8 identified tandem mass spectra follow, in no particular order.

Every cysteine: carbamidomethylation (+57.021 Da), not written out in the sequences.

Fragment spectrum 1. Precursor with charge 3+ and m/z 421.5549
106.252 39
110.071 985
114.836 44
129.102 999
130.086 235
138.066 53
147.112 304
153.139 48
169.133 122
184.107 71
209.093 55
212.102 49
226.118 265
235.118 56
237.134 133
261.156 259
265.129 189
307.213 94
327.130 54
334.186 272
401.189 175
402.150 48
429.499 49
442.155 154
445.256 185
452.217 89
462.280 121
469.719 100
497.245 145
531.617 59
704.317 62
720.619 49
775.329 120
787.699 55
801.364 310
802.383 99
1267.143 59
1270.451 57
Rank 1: KPVHPNDDVNK (secure, 99%)
Modifications: none | Precursor mass error: +1.1 ppm | Matched intensity: 75% | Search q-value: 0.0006
Fragment ions:
106.252 39 none
110.071 985 Imm-H
114.836 44 none
129.102 999 y1-H2O
130.086 235 y1-NH3
138.066 53 none
147.112 304 y1
153.139 48 none
169.133 122 none
184.107 71 int PN-CO
209.093 55 none
212.102 49 int PN
226.118 265 none
235.118 56 int HP
237.134 133 int VH
261.156 259 y2
265.129 189 none
307.213 94 b3-H2O
327.130 54 int PND
334.186 272 int PVH
401.189 175 y7²⁺
402.150 48 none
429.499 49 none
442.155 154 int PNDD
445.256 185 b4-NH3
452.217 89 b8²⁺
462.280 121 b4
469.719 100 y8²⁺
497.245 145 none
531.617 59 none
704.317 62 y6
720.619 49 none
775.329 120 none
787.699 55 none
801.364 310 y7
802.383 99 none
1267.143 59 none
1270.451 57 none

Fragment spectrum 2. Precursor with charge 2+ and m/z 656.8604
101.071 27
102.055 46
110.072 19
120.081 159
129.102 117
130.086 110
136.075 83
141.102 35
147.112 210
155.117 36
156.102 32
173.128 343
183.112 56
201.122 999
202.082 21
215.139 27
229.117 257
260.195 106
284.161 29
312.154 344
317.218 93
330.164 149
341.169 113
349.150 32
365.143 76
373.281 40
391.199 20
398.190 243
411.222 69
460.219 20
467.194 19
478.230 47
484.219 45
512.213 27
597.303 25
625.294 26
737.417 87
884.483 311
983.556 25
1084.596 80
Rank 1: DITVFSNYLIK (secure, 99%)
Modifications: none | Precursor mass error: -0.9 ppm | Matched intensity: 74% | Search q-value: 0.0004
Fragment ions:
101.071 27 none
102.055 46 none
110.072 19 none
120.081 159 Imm-F
129.102 117 y1-H2O
130.086 110 y1-NH3
136.075 83 Imm-Y
141.102 35 none
147.112 210 y1
155.117 36 none
156.102 32 none
173.128 343 none
183.112 56 none
201.122 999 a2
202.082 21 int SN
215.139 27 int IT
229.117 257 b2
260.195 106 y2
284.161 29 none
312.154 344 b3-H2O
317.218 93 none
330.164 149 b3
341.169 113 none
349.150 32 int FSN
365.143 76 int SNY
373.281 40 y3
391.199 20 int NYL
398.190 243 none
411.222 69 b4-H2O
460.219 20 none
467.194 19 none
478.230 47 int SNYL
484.219 45 none
512.213 27 int FSNY
597.303 25 none
625.294 26 none
737.417 87 y6
884.483 311 y7
983.556 25 y8
1084.596 80 y9

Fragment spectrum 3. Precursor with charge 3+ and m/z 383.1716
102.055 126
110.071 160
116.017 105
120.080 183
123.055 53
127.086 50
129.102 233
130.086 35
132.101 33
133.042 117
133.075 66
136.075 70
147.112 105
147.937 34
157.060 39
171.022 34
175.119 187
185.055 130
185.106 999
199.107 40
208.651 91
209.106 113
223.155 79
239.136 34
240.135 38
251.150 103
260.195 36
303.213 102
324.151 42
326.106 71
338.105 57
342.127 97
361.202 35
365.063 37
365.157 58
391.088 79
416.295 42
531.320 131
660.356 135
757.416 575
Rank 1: CDDPEDLKR (secure, 99%)
Modifications: only the fixed ones | Precursor mass error: -4.0 ppm | Matched intensity: 35% | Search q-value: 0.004
Fragment ions:
102.055 126 Imm-E
110.071 160 none
116.017 105 none
120.080 183 none
123.055 53 none
127.086 50 none
129.102 233 none
130.086 35 none
132.101 33 none
133.042 117 a1
133.075 66 none
136.075 70 none
147.112 105 none
147.937 34 none
157.060 39 none
171.022 34 none
175.119 187 y1
185.055 130 none
185.106 999 none
199.107 40 none
208.651 91 y3²⁺
209.106 113 none
223.155 79 none
239.136 34 none
240.135 38 none
251.150 103 none
260.195 36 none
303.213 102 y2
324.151 42 none
326.106 71 none
338.105 57 none
342.127 97 int DPE
361.202 35 none
365.063 37 none
365.157 58 none
391.088 79 b3
416.295 42 y3
531.320 131 y4
660.356 135 y5
757.416 575 y6

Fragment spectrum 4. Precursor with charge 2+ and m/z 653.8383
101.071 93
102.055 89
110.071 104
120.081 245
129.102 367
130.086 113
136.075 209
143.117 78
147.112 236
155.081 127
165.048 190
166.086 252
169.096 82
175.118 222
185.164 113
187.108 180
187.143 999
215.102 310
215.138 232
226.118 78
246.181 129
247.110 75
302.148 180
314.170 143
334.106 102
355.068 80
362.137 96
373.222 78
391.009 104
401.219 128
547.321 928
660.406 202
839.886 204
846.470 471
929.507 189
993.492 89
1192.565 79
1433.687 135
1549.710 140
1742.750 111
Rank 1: VDVM(+15.99)GEIPGFVK (secure, 99%)
Modifications: oxidation on M4 | Precursor mass error: -1.4 ppm | Matched intensity: 51% | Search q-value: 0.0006
Fragment ions:
101.071 93 none
102.055 89 Imm-E
110.071 104 none
120.081 245 Imm-F
129.102 367 y1-H2O
130.086 113 y1-NH3
136.075 209 none
143.117 78 none
147.112 236 y1
155.081 127 none
165.048 190 none
166.086 252 none
169.096 82 none
175.118 222 none
185.164 113 none
187.108 180 a2
187.143 999 none
215.102 310 b2
215.138 232 none
226.118 78 none
246.181 129 y2
247.110 75 none
302.148 180 int PGF
314.170 143 b3
334.106 102 int M(+15.99)GE
355.068 80 none
362.137 96 int DVM(+15.99)
373.222 78 none
391.009 104 none
401.219 128 int PGFV
547.321 928 y5
660.406 202 y6
839.886 204 none
846.470 471 y8
929.507 189 y9-CH4SO
993.492 89 none
1192.565 79 none
1433.687 135 none
1549.710 140 none
1742.750 111 none

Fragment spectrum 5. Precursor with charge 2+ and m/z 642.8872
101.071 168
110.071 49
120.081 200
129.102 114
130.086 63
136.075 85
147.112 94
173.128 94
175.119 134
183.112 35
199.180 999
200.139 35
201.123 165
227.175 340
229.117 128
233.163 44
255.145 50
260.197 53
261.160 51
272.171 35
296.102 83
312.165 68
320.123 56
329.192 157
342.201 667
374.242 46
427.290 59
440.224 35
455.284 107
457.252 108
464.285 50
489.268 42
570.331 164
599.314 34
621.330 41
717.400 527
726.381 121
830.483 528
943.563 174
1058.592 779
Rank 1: IIDILFLQGPR (secure, 99%)
Modifications: none | Precursor mass error: -0.2 ppm | Matched intensity: 85% | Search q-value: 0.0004
Fragment ions:
101.071 168 Imm-Q
110.071 49 none
120.081 200 Imm-F
129.102 114 none
130.086 63 none
136.075 85 none
147.112 94 none
173.128 94 none
175.119 134 y1
183.112 35 none
199.180 999 a2
200.139 35 none
201.123 165 int ID-CO
227.175 340 b2
229.117 128 int ID
233.163 44 int LF-CO
255.145 50 y2-NH3
260.197 53 none
261.160 51 int LF
272.171 35 y2
296.102 83 none
312.165 68 y3-NH3
320.123 56 none
329.192 157 y3
342.201 667 b3
374.242 46 int ILF
427.290 59 a4
440.224 35 y4-NH3
455.284 107 b4
457.252 108 y4
464.285 50 none
489.268 42 int DILF
570.331 164 y5
599.314 34 none
621.330 41 none
717.400 527 y6
726.381 121 none
830.483 528 y7
943.563 174 y8
1058.592 779 y9

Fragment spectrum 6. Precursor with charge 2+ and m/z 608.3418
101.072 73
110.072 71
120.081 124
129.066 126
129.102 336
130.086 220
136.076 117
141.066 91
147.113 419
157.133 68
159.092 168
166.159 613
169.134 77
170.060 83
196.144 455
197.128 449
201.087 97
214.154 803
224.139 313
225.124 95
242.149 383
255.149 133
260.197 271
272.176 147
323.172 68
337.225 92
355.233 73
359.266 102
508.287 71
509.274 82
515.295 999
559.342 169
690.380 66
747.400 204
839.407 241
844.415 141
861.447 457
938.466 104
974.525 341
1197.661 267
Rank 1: QLINGMAEVIK (secure, 99%)
Modifications: none | Precursor mass error: -0.2 ppm | Matched intensity: 56% | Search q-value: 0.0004
Fragment ions:
101.072 73 a1
110.072 71 none
120.081 124 none
129.066 126 none
129.102 336 y1-H2O
130.086 220 y1-NH3
136.076 117 none
141.066 91 none
147.113 419 y1
157.133 68 none
159.092 168 none
166.159 613 none
169.134 77 none
170.060 83 none
196.144 455 none
197.128 449 none
201.087 97 int AE
214.154 803 a2
224.139 313 b2-H2O
225.124 95 b2-NH3
242.149 383 b2
255.149 133 none
260.197 271 y2
272.176 147 none
323.172 68 none
337.225 92 b3-H2O
355.233 73 b3
359.266 102 y3
508.287 71 b5-H2O
509.274 82 b5-NH3
515.295 999 none
559.342 169 y5
690.380 66 y6
747.400 204 y7
839.407 241 b8-H2O
844.415 141 y8-NH3
861.447 457 y8
938.466 104 b9-H2O
974.525 341 y9
1197.661 267 none

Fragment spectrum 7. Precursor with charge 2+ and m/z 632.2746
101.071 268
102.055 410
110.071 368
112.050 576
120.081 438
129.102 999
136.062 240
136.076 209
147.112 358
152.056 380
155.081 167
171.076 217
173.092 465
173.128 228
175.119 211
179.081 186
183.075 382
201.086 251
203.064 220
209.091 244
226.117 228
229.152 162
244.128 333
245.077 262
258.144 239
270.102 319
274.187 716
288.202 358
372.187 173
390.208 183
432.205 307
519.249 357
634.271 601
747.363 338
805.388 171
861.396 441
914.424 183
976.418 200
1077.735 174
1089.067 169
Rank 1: EASDGGIDETGGR (secure, 99%)
Modifications: none | Precursor mass error: -2.2 ppm | Matched intensity: 33% | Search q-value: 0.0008
Fragment ions:
101.071 268 none
102.055 410 a1
110.071 368 none
112.050 576 none
120.081 438 none
129.102 999 none
136.062 240 none
136.076 209 none
147.112 358 none
152.056 380 none
155.081 167 none
171.076 217 none
173.092 465 a2
173.128 228 none
175.119 211 y1
179.081 186 none
183.075 382 b2-H2O
201.086 251 b2
203.064 220 none
209.091 244 none
226.117 228 none
229.152 162 none
244.128 333 none
245.077 262 none
258.144 239 none
270.102 319 b3-H2O
274.187 716 none
288.202 358 none
372.187 173 none
390.208 183 y4
432.205 307 none
519.249 357 y5
634.271 601 y6
747.363 338 y7
805.388 171 none
861.396 441 y9
914.424 183 none
976.418 200 y10
1077.735 174 none
1089.067 169 none

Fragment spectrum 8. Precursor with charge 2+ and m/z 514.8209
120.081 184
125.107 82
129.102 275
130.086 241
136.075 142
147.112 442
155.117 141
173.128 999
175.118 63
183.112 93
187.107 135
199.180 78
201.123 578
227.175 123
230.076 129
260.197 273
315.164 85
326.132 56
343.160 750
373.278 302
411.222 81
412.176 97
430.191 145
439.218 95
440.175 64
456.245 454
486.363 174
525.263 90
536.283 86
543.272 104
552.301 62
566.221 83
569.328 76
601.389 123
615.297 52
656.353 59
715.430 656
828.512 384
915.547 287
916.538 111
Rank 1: LSINDILIK (secure, 99%)
Modifications: none | Precursor mass error: -0.5 ppm | Matched intensity: 82% | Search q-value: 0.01
Fragment ions:
120.081 184 none
125.107 82 none
129.102 275 y1-H2O
130.086 241 y1-NH3
136.075 142 none
147.112 442 y1
155.117 141 none
173.128 999 a2
175.118 63 none
183.112 93 b2-H2O
187.107 135 none
199.180 78 int IL-CO
201.123 578 b2
227.175 123 int IL
230.076 129 int ND
260.197 273 y2
315.164 85 int SIN
326.132 56 none
343.160 750 int IND
373.278 302 y3
411.222 81 b4-NH3
412.176 97 none
430.191 145 int SIND
439.218 95 none
440.175 64 none
456.245 454 int INDI
486.363 174 y4
525.263 90 b5-H2O
536.283 86 none
543.272 104 b5
552.301 62 none
566.221 83 none
569.328 76 none
601.389 123 y5
615.297 52 none
656.353 59 b6
715.430 656 y6
828.512 384 y7
915.547 287 y8
916.538 111 none

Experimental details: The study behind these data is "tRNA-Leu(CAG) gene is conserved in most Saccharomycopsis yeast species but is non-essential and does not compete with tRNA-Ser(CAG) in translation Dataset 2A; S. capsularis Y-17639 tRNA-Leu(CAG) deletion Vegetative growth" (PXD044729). This one is from Saccharomycopsis capsularis. The study asks whether the conserved tRNA-Leu(CAG) gene in Saccharomycopsis yeasts, which translate CUG as serine, contributes to leucine translation at CUG codons. This dataset covers proteomics of an S. capsularis strain with the single tRNA-Leu(CAG) gene deleted, grown vegetatively, to check the amino acid identity at CUG sites. enzyme=trypsin. Instrument: Q Exactive. Multiply charged fragments may be listed at their singly charged m/z, since the data were charge-deconvoluted.